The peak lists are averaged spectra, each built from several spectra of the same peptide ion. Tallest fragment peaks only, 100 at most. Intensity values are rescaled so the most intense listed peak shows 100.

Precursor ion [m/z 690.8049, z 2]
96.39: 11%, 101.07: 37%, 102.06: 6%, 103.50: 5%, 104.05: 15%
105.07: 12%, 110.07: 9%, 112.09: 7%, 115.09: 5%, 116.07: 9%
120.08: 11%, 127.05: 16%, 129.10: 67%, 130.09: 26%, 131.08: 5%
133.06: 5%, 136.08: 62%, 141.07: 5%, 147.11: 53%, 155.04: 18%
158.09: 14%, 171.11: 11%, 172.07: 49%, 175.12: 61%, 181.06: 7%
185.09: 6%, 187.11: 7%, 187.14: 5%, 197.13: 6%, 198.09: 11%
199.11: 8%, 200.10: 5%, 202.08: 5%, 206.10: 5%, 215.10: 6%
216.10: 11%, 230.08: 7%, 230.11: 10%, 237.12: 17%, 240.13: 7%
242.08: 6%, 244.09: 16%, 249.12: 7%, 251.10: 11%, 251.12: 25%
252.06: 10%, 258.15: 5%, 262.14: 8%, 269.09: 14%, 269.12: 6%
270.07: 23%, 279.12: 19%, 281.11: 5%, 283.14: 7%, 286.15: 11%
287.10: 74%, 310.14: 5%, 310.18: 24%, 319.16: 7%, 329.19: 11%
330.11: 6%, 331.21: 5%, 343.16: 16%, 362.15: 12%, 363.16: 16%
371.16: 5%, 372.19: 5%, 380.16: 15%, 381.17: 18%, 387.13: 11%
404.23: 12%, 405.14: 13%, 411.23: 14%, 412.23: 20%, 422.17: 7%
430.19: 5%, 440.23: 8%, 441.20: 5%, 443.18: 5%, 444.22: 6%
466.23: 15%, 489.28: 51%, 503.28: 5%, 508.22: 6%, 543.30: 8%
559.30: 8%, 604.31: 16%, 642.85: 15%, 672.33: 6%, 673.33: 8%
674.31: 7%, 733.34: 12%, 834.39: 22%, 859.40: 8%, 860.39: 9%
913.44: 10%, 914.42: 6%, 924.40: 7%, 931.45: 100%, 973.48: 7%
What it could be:
- GNDYPTEDGTGVR (very high)
Formula: C56H85N17O24
Theoretical neutral mass: 1379.5953 Da
Bond coverage: 9 of 12
Source protein: UDP-glucose 4-epimerase (galE, P09147)
Location: 219-231
Species: Escherichia coli
Stretches of unproven order: G1-N2, G9-T10, G11-V12
Annotation:
m/z 102.06: imm(E)
m/z 112.09: imm(R-17)
m/z 136.08: imm(Y)
m/z 155.04: b2-17
m/z 158.09: y1-17
m/z 172.07: b2
m/z 175.12: y1
m/z 198.09: int(GTG-18)
m/z 216.10: int(GTG)
m/z 240.13: int(TGV-18)
m/z 258.15: int(TGV)
m/z 269.09: b3-18
m/z 270.07: b3-17
m/z 287.10: b3
m/z 331.21: y3
m/z 443.18: int(PTED)
m/z 466.23: y9^2+
m/z 489.28: y5
m/z 604.31: y6
m/z 733.34: y7
m/z 834.39: y8
m/z 913.44: y9-18
m/z 914.42: y9-17
m/z 931.45: y9

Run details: The sample was taken from Escherichia coli. The peptide ions were fragmented by HCD.